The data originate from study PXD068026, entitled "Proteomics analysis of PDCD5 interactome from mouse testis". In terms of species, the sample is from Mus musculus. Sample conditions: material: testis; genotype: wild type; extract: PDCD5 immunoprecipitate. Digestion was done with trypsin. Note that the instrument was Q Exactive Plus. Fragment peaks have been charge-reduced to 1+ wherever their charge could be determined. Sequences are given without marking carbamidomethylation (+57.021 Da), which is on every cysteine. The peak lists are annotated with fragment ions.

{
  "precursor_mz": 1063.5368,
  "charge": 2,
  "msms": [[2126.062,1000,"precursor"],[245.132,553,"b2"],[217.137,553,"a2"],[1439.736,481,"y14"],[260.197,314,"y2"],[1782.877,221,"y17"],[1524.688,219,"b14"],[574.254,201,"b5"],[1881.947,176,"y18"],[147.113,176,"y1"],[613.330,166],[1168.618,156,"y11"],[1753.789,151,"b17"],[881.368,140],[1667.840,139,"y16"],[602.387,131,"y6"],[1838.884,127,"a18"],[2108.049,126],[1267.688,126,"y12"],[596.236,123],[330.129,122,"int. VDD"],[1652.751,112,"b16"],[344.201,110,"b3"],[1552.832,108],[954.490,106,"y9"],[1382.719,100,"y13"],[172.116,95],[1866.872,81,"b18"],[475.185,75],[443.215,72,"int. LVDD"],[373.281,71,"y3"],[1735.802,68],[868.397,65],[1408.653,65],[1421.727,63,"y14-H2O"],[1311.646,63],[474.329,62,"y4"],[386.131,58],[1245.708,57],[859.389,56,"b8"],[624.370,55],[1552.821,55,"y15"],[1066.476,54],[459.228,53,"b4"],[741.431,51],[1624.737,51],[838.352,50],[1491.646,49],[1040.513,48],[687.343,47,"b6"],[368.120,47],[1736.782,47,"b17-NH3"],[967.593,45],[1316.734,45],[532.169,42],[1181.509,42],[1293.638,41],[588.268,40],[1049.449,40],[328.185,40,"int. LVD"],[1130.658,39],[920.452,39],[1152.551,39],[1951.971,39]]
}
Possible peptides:
1. MLVDDIGDVTITNDGATILK and a sodium ion in place of a proton (+21.982 Da), position not fixed by the fragments (prob. 90%)
Protein: T-complex protein 1 subunit alpha (Tcp1, P11983)
Position in protein: 44-63
Species: Mus musculus
Measured neutral mass: 2125.059 Da